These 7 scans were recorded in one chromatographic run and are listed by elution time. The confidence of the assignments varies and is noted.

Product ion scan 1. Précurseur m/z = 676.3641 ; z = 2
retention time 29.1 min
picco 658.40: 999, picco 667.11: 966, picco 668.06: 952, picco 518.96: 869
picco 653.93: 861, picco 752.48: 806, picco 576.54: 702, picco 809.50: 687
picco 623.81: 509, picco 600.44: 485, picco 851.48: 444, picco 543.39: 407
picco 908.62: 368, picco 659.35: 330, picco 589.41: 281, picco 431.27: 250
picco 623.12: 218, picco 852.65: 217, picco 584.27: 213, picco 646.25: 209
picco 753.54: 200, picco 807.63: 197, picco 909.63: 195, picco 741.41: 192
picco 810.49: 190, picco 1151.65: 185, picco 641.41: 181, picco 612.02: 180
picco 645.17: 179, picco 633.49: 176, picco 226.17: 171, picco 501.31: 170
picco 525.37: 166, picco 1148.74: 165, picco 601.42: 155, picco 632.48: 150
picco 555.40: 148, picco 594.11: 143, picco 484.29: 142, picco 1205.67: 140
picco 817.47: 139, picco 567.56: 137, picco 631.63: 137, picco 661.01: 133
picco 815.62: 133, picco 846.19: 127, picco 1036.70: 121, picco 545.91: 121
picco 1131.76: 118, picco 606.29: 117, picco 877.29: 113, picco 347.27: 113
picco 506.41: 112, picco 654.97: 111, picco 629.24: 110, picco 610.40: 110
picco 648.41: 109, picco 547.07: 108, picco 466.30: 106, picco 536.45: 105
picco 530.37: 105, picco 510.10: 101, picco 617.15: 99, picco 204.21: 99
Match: SLDK(cam)VYNQTVK (more likely than not)
Annotation:
picco 658.40: 999 ?, picco 667.11: 966 prec-H2O++, picco 668.06: 952 ?, picco 518.96: 869 y8++
picco 653.93: 861 ?, picco 752.48: 806 y6, picco 576.54: 702 y9++, picco 809.50: 687 ?
picco 623.81: 509 ?, picco 600.44: 485 b5, picco 851.48: 444 y7, picco 543.39: 407 ?
picco 908.62: 368 ?, picco 659.35: 330 ?, picco 589.41: 281 y5, picco 431.27: 250 ?
picco 623.12: 218 ?, picco 852.65: 217 y7 M+1, picco 584.27: 213 ?, picco 646.25: 209 ?
picco 753.54: 200 y6 M+1, picco 807.63: 197 ?, picco 909.63: 195 ?, picco 741.41: 192 ?
picco 810.49: 190 ?, picco 1151.65: 185 y9, picco 641.41: 181 ?, picco 612.02: 180 ?
picco 645.17: 179 ?, picco 633.49: 176 ?, picco 226.17: 171 ?, picco 501.31: 170 b4
picco 525.37: 166 ?, picco 1148.74: 165 ?, picco 601.42: 155 b5 M+1, picco 632.48: 150 ?
picco 555.40: 148 ?, picco 594.11: 143 ?, picco 484.29: 142 b4-NH3, picco 1205.67: 140 b10
picco 817.47: 139 ?, picco 567.56: 137 ?, picco 631.63: 137 ?, picco 661.01: 133 ?
picco 815.62: 133 ?, picco 846.19: 127 ?, picco 1036.70: 121 y8, picco 545.91: 121 ?
picco 1131.76: 118 ?, picco 606.29: 117 ?, picco 877.29: 113 ?, picco 347.27: 113 y3
picco 506.41: 112 ?, picco 654.97: 111 ?, picco 629.24: 110 ?, picco 610.40: 110 ?
picco 648.41: 109 ?, picco 547.07: 108 ?, picco 466.30: 106 ?, picco 536.45: 105 ?
picco 530.37: 105 ?, picco 510.10: 101 ?, picco 617.15: 99 ?, picco 204.21: 99 ?

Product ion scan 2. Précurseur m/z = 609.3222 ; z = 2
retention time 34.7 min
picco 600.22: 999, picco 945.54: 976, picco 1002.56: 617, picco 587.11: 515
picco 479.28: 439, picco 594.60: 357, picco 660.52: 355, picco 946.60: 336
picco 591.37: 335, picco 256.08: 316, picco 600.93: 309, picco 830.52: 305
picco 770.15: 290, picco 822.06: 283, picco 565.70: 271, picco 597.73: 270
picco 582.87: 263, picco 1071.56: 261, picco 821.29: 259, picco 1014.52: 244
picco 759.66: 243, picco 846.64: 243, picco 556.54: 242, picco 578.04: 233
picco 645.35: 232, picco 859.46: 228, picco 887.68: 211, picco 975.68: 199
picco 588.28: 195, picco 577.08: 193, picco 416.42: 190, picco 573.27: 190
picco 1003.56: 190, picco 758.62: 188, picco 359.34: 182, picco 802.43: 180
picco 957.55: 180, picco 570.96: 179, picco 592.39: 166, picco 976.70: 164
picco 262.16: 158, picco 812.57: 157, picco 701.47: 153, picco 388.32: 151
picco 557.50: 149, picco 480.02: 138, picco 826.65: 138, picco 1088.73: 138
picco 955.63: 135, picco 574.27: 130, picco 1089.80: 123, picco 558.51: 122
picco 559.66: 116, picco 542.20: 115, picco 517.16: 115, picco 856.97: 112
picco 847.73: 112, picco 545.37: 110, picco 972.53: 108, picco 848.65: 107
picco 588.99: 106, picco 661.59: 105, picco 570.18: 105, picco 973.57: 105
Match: SK(cam)DEINDLVK (about even) or (cam)-SKDEINDLVK (less likely) or SKD(cam)EINDLVK (less likely)
The fragments leave the site open.
Annotation (best match):
picco 600.22: 999 prec-H2O++, picco 945.54: 976 y8, picco 1002.56: 617 ?, picco 587.11: 515 ?
picco 479.28: 439 ?, picco 594.60: 357 ?, picco 660.52: 355 ?, picco 946.60: 336 y8 M+1
picco 591.37: 335 ?, picco 256.08: 316 b2-NH3, picco 600.93: 309 ?, picco 830.52: 305 y7
picco 770.15: 290 ?, picco 822.06: 283 ?, picco 565.70: 271 ?, picco 597.73: 270 ?
picco 582.87: 263 ?, picco 1071.56: 261 b9, picco 821.29: 259 ?, picco 1014.52: 244 ?
picco 759.66: 243 ?, picco 846.64: 243 ?, picco 556.54: 242 ?, picco 578.04: 233 ?
picco 645.35: 232 ?, picco 859.46: 228 b7, picco 887.68: 211 ?, picco 975.68: 199 ?
picco 588.28: 195 ?, picco 577.08: 193 ?, picco 416.42: 190 ?, picco 573.27: 190 ?
picco 1003.56: 190 ?, picco 758.62: 188 ?, picco 359.34: 182 y3, picco 802.43: 180 ?
picco 957.55: 180 ?, picco 570.96: 179 ?, picco 592.39: 166 ?, picco 976.70: 164 ?
picco 262.16: 158 ?, picco 812.57: 157 ?, picco 701.47: 153 y6, picco 388.32: 151 b3
picco 557.50: 149 ?, picco 480.02: 138 ?, picco 826.65: 138 ?, picco 1088.73: 138 ?
picco 955.63: 135 ?, picco 574.27: 130 ?, picco 1089.80: 123 ?, picco 558.51: 122 ?
picco 559.66: 116 ?, picco 542.20: 115 ?, picco 517.16: 115 b4, picco 856.97: 112 ?
picco 847.73: 112 ?, picco 545.37: 110 ?, picco 972.53: 108 b8, picco 848.65: 107 ?
picco 588.99: 106 ?, picco 661.59: 105 ?, picco 570.18: 105 ?, picco 973.57: 105 ?

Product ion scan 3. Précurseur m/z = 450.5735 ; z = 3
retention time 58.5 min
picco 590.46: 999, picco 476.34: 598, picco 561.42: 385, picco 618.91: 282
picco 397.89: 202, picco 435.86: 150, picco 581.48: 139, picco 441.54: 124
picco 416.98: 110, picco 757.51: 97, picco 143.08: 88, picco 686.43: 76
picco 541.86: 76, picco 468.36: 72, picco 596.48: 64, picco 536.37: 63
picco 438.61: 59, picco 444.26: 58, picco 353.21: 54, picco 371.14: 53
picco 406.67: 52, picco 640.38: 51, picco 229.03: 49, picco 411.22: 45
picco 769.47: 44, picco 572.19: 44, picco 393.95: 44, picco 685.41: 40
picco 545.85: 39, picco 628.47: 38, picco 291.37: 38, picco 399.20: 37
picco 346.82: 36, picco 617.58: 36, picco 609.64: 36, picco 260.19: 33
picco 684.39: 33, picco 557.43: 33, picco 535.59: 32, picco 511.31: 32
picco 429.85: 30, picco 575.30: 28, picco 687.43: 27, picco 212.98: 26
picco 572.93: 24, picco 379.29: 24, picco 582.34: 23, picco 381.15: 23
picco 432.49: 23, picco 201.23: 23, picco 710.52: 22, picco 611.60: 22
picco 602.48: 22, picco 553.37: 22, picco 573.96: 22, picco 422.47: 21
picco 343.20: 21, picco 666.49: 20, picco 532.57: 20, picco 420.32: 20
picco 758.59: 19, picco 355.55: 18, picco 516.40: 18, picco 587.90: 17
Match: (cam)-LPNEEELAHLK (more likely than not)
Annotation:
picco 590.46: 999 y10++, picco 476.34: 598 ?, picco 561.42: 385 ?, picco 618.91: 282 ?
picco 397.89: 202 ?, picco 435.86: 150 ?, picco 581.48: 139 y5, picco 441.54: 124 b7++
picco 416.98: 110 ?, picco 757.51: 97 ?, picco 143.08: 88 a1, picco 686.43: 76 ?
picco 541.86: 76 y9++, picco 468.36: 72 ?, picco 596.48: 64 ?, picco 536.37: 63 ?
picco 438.61: 59 ?, picco 444.26: 58 ?, picco 353.21: 54 ?, picco 371.14: 53 ?
picco 406.67: 52 ?, picco 640.38: 51 b5, picco 229.03: 49 ?, picco 411.22: 45 ?
picco 769.47: 44 b6, picco 572.19: 44 ?, picco 393.95: 44 ?, picco 685.41: 40 ?
picco 545.85: 39 ?, picco 628.47: 38 ?, picco 291.37: 38 ?, picco 399.20: 37 ?
picco 346.82: 36 ?, picco 617.58: 36 ?, picco 609.64: 36 ?, picco 260.19: 33 y2
picco 684.39: 33 ?, picco 557.43: 33 ?, picco 535.59: 32 ?, picco 511.31: 32 b4
picco 429.85: 30 ?, picco 575.30: 28 ?, picco 687.43: 27 ?, picco 212.98: 26 ?
picco 572.93: 24 ?, picco 379.29: 24 ?, picco 582.34: 23 y5 M+1, picco 381.15: 23 ?
picco 432.49: 23 ?, picco 201.23: 23 ?, picco 710.52: 22 y6, picco 611.60: 22 ?
picco 602.48: 22 ?, picco 553.37: 22 ?, picco 573.96: 22 ?, picco 422.47: 21 ?
picco 343.20: 21 ?, picco 666.49: 20 ?, picco 532.57: 20 ?, picco 420.32: 20 ?
picco 758.59: 19 ?, picco 355.55: 18 ?, picco 516.40: 18 ?, picco 587.90: 17 ?

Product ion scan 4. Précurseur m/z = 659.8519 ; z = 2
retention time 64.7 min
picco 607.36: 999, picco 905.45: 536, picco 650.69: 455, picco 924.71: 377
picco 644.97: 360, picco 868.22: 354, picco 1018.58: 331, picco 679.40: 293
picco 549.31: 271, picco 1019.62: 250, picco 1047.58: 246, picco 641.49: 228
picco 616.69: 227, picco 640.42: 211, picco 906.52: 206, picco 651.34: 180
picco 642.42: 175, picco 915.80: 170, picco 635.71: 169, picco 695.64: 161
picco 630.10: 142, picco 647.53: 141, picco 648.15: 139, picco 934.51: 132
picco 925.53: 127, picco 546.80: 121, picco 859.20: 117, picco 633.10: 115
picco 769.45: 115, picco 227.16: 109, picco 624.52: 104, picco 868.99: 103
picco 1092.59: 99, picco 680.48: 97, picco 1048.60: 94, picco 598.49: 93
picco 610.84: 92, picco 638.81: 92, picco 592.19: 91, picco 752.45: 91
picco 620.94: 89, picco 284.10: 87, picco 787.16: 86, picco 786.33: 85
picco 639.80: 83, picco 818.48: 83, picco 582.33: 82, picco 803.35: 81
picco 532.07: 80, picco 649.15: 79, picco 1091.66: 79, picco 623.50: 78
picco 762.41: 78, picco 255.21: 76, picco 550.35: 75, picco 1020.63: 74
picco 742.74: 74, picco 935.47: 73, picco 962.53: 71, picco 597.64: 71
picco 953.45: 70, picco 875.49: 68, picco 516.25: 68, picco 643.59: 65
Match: (cam)-SRLPEYMIPR (about even)
Annotation:
picco 607.36: 999 ?, picco 905.45: 536 y7, picco 650.69: 455 prec-H2O++, picco 924.71: 377 ?
picco 644.97: 360 ?, picco 868.22: 354 ?, picco 1018.58: 331 y8, picco 679.40: 293 y5
picco 549.31: 271 ?, picco 1019.62: 250 y8 M+1, picco 1047.58: 246 b8, picco 641.49: 228 ?
picco 616.69: 227 ?, picco 640.42: 211 b5, picco 906.52: 206 y7 M+1, picco 651.34: 180 ?
picco 642.42: 175 ?, picco 915.80: 170 ?, picco 635.71: 169 ?, picco 695.64: 161 ?
picco 630.10: 142 ?, picco 647.53: 141 ?, picco 648.15: 139 ?, picco 934.51: 132 b7
picco 925.53: 127 ?, picco 546.80: 121 ?, picco 859.20: 117 ?, picco 633.10: 115 ?
picco 769.45: 115 ?, picco 227.16: 109 ?, picco 624.52: 104 ?, picco 868.99: 103 ?
picco 1092.59: 99 ?, picco 680.48: 97 y5 M+1, picco 1048.60: 94 b8 M+1, picco 598.49: 93 ?
picco 610.84: 92 ?, picco 638.81: 92 ?, picco 592.19: 91 ?, picco 752.45: 91 ?
picco 620.94: 89 ?, picco 284.10: 87 b2-NH3, picco 787.16: 86 ?, picco 786.33: 85 b6-NH3
picco 639.80: 83 ?, picco 818.48: 83 ?, picco 582.33: 82 ?, picco 803.35: 81 b6
picco 532.07: 80 ?, picco 649.15: 79 ?, picco 1091.66: 79 ?, picco 623.50: 78 b5-NH3
picco 762.41: 78 ?, picco 255.21: 76 y2-NH3, picco 550.35: 75 ?, picco 1020.63: 74 ?
picco 742.74: 74 ?, picco 935.47: 73 b7 M+1, picco 962.53: 71 ?, picco 597.64: 71 ?
picco 953.45: 70 ?, picco 875.49: 68 ?, picco 516.25: 68 y4, picco 643.59: 65 ?

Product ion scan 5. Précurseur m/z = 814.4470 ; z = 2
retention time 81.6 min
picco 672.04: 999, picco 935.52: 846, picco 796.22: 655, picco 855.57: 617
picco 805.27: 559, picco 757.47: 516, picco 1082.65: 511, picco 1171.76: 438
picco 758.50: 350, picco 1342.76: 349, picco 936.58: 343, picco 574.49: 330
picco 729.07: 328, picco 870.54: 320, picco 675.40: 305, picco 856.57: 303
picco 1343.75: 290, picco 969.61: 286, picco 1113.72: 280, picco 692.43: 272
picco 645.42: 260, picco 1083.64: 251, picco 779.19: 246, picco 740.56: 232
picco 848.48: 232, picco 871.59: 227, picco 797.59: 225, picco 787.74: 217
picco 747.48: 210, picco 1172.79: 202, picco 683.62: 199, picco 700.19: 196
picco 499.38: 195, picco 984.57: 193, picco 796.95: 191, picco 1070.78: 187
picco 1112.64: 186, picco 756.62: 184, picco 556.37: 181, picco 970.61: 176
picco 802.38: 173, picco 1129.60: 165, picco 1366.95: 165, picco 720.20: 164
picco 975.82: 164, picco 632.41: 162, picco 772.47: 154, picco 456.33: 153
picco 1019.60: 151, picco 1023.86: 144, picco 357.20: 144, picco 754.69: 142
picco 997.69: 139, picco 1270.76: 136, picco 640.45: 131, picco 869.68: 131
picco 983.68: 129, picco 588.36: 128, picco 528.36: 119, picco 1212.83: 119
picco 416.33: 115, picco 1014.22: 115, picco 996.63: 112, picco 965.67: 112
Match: DQIVTTNPIAGTIQR via the M+1 peak (almost certain)
Modified residues: none
Cleavages seen: 11 of 14
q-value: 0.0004
From protein: Anthranilate synthase component 1 (trpE, A0A0H3KCM3)
Order not shown by the fragments: G11-T12, I13-R15
Annotation:
picco 672.04: 999 ?, picco 935.52: 846 ?, picco 796.22: 655 ?, picco 855.57: 617 y8
picco 805.27: 559 prec-H2O++, picco 757.47: 516 ?, picco 1082.65: 511 ?, picco 1171.76: 438 y11
picco 758.50: 350 y7, picco 1342.76: 349 ?, picco 936.58: 343 ?, picco 574.49: 330 y5
picco 729.07: 328 ?, picco 870.54: 320 ?, picco 675.40: 305 ?, picco 856.57: 303 y8 M+1
picco 1343.75: 290 ?, picco 969.61: 286 y9, picco 1113.72: 280 ?, picco 692.43: 272 y13++
picco 645.42: 260 y6, picco 1083.64: 251 ?, picco 779.19: 246 ?, picco 740.56: 232 ?
picco 848.48: 232 ?, picco 871.59: 227 ?, picco 797.59: 225 ?, picco 787.74: 217 ?
picco 747.48: 210 ?, picco 1172.79: 202 y11 M+1, picco 683.62: 199 ?, picco 700.19: 196 ?
picco 499.38: 195 y4-H2O, picco 984.57: 193 ?, picco 796.95: 191 ?, picco 1070.78: 187 y10
picco 1112.64: 186 ?, picco 756.62: 184 y14++, picco 556.37: 181 y5-H2O, picco 970.61: 176 y9 M+1
picco 802.38: 173 ?, picco 1129.60: 165 ?, picco 1366.95: 165 ?, picco 720.20: 164 ?
picco 975.82: 164 ?, picco 632.41: 162 ?, picco 772.47: 154 b7, picco 456.33: 153 b4
picco 1019.60: 151 ?, picco 1023.86: 144 ?, picco 357.20: 144 b3, picco 754.69: 142 ?
picco 997.69: 139 ?, picco 1270.76: 136 y12, picco 640.45: 131 b6-H2O, picco 869.68: 131 ?
picco 983.68: 129 ?, picco 588.36: 128 ?, picco 528.36: 119 ?, picco 1212.83: 119 ?
picco 416.33: 115 y3, picco 1014.22: 115 ?, picco 996.63: 112 ?, picco 965.67: 112 ?

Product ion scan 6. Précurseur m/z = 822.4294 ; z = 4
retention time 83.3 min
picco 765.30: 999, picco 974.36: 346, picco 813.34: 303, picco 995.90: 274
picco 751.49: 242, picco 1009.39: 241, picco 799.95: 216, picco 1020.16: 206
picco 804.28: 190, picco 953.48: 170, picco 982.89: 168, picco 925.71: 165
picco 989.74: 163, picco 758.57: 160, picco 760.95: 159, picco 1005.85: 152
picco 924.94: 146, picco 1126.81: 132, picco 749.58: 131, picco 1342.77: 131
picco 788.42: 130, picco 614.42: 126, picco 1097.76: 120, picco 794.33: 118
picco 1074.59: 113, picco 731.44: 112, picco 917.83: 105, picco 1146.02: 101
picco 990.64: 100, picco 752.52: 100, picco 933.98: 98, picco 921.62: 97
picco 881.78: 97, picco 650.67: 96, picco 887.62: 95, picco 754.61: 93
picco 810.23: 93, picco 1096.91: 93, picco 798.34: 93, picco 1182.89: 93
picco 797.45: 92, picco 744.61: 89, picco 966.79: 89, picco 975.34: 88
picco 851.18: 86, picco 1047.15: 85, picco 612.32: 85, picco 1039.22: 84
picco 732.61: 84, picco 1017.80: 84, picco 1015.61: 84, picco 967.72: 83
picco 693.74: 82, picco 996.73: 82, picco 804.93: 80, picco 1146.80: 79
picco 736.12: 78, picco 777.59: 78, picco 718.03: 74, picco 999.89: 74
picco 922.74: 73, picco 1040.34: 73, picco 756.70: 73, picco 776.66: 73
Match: VEHFMNHVVNEDTQKDDIVIVAHQVVIR via the M+2 peak (highly likely)
Modified residues: none
Cleavages seen: 7 of 27
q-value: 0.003
From protein: phosphoglycerate mutase (2,3-diphosphoglycerate-dependent) (NWMN_0367, A0A0H3K6X8)
Order not shown by the fragments: V1-V9, N10-D12, T13-D17, I18-I20, V21-A22, Q24-V26, I27-R28
Annotation:
picco 765.30: 999 ?, picco 974.36: 346 ?, picco 813.34: 303 ?, picco 995.90: 274 ?
picco 751.49: 242 y6, picco 1009.39: 241 ?, picco 799.95: 216 ?, picco 1020.16: 206 b17++
picco 804.28: 190 ?, picco 953.48: 170 ?, picco 982.89: 168 ?, picco 925.71: 165 ?
picco 989.74: 163 ?, picco 758.57: 160 ?, picco 760.95: 159 ?, picco 1005.85: 152 ?
picco 924.94: 146 ?, picco 1126.81: 132 ?, picco 749.58: 131 ?, picco 1342.77: 131 ?
picco 788.42: 130 ?, picco 614.42: 126 y5, picco 1097.76: 120 ?, picco 794.33: 118 ?
picco 1074.59: 113 ?, picco 731.44: 112 ?, picco 917.83: 105 y16++, picco 1146.02: 101 ?
picco 990.64: 100 ?, picco 752.52: 100 y6 M+1, picco 933.98: 98 ?, picco 921.62: 97 y8
picco 881.78: 97 ?, picco 650.67: 96 ?, picco 887.62: 95 ?, picco 754.61: 93 ?
picco 810.23: 93 ?, picco 1096.91: 93 y19++, picco 798.34: 93 ?, picco 1182.89: 93 b20++
picco 797.45: 92 ?, picco 744.61: 89 ?, picco 966.79: 89 ?, picco 975.34: 88 ?
picco 851.18: 86 ?, picco 1047.15: 85 ?, picco 612.32: 85 ?, picco 1039.22: 84 ?
picco 732.61: 84 ?, picco 1017.80: 84 ?, picco 1015.61: 84 ?, picco 967.72: 83 ?
picco 693.74: 82 ?, picco 996.73: 82 ?, picco 804.93: 80 ?, picco 1146.80: 79 ?
picco 736.12: 78 ?, picco 777.59: 78 ?, picco 718.03: 74 ?, picco 999.89: 74 b26+++
picco 922.74: 73 y8 M+1, picco 1040.34: 73 ?, picco 756.70: 73 ?, picco 776.66: 73 ?

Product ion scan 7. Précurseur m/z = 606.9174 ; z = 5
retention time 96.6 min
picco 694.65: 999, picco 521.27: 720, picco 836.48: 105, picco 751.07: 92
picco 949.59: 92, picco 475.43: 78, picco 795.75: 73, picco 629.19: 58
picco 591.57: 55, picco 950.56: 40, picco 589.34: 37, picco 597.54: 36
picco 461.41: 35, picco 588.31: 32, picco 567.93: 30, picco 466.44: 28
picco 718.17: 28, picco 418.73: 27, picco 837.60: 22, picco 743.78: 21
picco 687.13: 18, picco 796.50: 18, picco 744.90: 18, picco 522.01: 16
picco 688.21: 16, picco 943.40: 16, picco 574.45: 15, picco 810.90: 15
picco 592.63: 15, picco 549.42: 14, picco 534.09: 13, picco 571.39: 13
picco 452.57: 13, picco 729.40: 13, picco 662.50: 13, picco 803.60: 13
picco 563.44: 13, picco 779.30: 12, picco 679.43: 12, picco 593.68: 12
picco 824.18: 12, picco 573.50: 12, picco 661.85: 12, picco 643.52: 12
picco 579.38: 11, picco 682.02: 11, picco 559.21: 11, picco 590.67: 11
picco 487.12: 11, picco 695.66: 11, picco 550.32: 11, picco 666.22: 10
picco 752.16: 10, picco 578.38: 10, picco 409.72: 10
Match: LIHAGDTAGIPVIATGNAHYLFEHDGIAR via the M+1 peak (about even) or LIHAGDTAGIPVIATGN(deam)AHYLFEHDGIAR (less likely)
Deamidation and a 13C precursor both add about 1 Da.
From protein: DNA polymerase III PolC-type (polC, A6QGG4)
Annotation (best match):
picco 694.65: 999 y19+++, picco 521.27: 720 ?, picco 836.48: 105 b9, picco 751.07: 92 y21+++
picco 949.59: 92 b10, picco 475.43: 78 b10++, picco 795.75: 73 ?, picco 629.19: 58 y17+++
picco 591.57: 55 y16+++, picco 950.56: 40 b10 M+1, picco 589.34: 37 b6-H2O, picco 597.54: 36 ?
picco 461.41: 35 ?, picco 588.31: 32 ?, picco 567.93: 30 ?, picco 466.44: 28 ?
picco 718.17: 28 ?, picco 418.73: 27 b9++, picco 837.60: 22 b9 M+1, picco 743.78: 21 ?
picco 687.13: 18 ?, picco 796.50: 18 ?, picco 744.90: 18 ?, picco 522.01: 16 ?
picco 688.21: 16 ?, picco 943.40: 16 ?, picco 574.45: 15 ?, picco 810.90: 15 ?
picco 592.63: 15 ?, picco 549.42: 14 ?, picco 534.09: 13 ?, picco 571.39: 13 ?
picco 452.57: 13 ?, picco 729.40: 13 ?, picco 662.50: 13 ?, picco 803.60: 13 ?
picco 563.44: 13 ?, picco 779.30: 12 ?, picco 679.43: 12 ?, picco 593.68: 12 ?
picco 824.18: 12 ?, picco 573.50: 12 ?, picco 661.85: 12 ?, picco 643.52: 12 ?
picco 579.38: 11 ?, picco 682.02: 11 ?, picco 559.21: 11 ?, picco 590.67: 11 ?
picco 487.12: 11 ?, picco 695.66: 11 ?, picco 550.32: 11 ?, picco 666.22: 10 ?
picco 752.16: 10 ?, picco 578.38: 10 ?, picco 409.72: 10 ?

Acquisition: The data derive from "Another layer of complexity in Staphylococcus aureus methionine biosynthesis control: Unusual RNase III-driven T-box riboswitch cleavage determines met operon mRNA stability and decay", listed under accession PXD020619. The sample derives from Staphylococcus aureus subsp. aureus str. Newman. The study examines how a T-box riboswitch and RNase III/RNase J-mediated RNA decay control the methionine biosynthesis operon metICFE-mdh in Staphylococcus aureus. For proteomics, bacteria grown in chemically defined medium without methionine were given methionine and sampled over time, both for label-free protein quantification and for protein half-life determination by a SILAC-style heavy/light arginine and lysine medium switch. The sample: strain: Newman; material: cells; medium: chemically defined medium without methionine; treatment: methionine addition after methionine deprivation; dose: 10 mM methionine; time: 240 min after methionine addition; method: Orbitrap Elite, label-free. Digestion protease: trypsin. MS2 fragmentation method: CID. MS2 resolution: low (0.5 m/z tolerance).